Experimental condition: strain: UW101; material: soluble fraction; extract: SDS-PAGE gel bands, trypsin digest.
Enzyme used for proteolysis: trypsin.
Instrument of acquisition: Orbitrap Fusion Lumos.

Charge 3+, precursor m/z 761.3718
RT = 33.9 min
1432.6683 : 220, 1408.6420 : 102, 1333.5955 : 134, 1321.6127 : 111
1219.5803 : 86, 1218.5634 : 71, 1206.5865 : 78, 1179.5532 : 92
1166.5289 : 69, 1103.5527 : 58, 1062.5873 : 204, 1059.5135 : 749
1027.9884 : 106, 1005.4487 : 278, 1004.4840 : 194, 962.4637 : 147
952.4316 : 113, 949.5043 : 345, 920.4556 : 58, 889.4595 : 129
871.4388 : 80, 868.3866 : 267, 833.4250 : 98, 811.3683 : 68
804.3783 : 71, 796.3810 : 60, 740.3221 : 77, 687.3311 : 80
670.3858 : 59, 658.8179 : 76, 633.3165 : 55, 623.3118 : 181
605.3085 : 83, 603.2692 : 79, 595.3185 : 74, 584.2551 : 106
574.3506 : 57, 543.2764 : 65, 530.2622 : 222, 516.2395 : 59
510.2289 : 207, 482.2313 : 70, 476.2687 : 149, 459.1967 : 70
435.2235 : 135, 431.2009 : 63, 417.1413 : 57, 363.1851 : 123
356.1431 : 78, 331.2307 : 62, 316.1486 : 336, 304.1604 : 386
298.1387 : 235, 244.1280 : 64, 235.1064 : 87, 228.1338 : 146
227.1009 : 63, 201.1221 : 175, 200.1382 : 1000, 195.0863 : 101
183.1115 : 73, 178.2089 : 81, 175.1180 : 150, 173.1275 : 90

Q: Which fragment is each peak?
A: internal GH at 195.0863, a2 at 200.1382, y2-NH3 at 201.1221, b2 at 228.1338, internal DK at 244.1280, internal TDV-H2O at 298.1387, internal TDV at 316.1486, y3 at 331.2307, b5 at 543.2764, y5 at 574.3506, y8-H2O at 871.4388, y8 at 889.4595, b9 at 949.5043, y9 at 1004.4840, y19^2 at 1027.9884, b20-H2O^2 at 1059.5135, y10 at 1103.5527, b11 at 1179.5532, y11 at 1218.5634, y12 at 1333.5955, y13 at 1432.6683

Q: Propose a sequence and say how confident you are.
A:
  NITDVGHIVDDVDEGEDKIAK (confident)